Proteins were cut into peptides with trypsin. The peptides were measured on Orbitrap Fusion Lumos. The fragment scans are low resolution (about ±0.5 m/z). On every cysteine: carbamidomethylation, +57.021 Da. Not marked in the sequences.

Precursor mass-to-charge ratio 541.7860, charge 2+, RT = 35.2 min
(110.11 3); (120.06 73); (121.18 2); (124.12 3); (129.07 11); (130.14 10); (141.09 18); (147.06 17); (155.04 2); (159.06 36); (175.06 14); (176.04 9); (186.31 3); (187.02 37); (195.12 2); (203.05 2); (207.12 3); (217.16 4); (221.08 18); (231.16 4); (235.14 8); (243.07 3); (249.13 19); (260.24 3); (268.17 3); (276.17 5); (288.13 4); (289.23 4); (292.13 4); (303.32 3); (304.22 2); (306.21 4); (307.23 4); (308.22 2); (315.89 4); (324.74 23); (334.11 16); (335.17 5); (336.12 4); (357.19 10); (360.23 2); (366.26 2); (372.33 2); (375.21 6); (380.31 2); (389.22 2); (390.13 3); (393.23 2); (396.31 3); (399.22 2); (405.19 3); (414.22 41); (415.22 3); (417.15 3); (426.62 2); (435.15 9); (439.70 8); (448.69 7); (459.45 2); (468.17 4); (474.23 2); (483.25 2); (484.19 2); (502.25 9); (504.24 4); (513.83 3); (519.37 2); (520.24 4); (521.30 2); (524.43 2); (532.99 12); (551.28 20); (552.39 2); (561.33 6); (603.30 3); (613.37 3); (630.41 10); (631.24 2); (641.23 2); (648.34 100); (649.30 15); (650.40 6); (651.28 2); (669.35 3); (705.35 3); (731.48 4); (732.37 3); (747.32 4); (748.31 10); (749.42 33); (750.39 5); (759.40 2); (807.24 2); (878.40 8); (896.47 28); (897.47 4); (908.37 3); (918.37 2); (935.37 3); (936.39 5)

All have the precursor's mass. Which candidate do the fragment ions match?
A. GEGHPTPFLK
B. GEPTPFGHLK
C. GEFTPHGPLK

The answer is GEFTPHGPLK, option C.

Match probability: 99%
Peak labels:
y(6)	648.34
immonium F	120.06
y(4)	414.22
b(2)	187.02
a(2)	159.06
y(7)	749.42
y(8)	896.47
y(6)++	324.74
y(5)	551.28
y(1)	147.06
b(3)	334.11
y(6) iso1	649.30
precursor-H2O++	532.99
y(1)-H2O	129.07
y(3)	357.19
b(4)	435.15
y(8)-H2O++	439.70
y(8)-H2O	878.40
y(7) iso1	750.39
b(9)	936.39
y(7)-H2O	731.48
y(8) iso1	897.47
y(2)	260.24
y(4) iso1	415.22
b(4)-H2O	417.15
y(4)-H2O	396.31
b(6)	669.35
immonium H	110.11
b(9)-H2O	918.37
y(5) iso1	552.39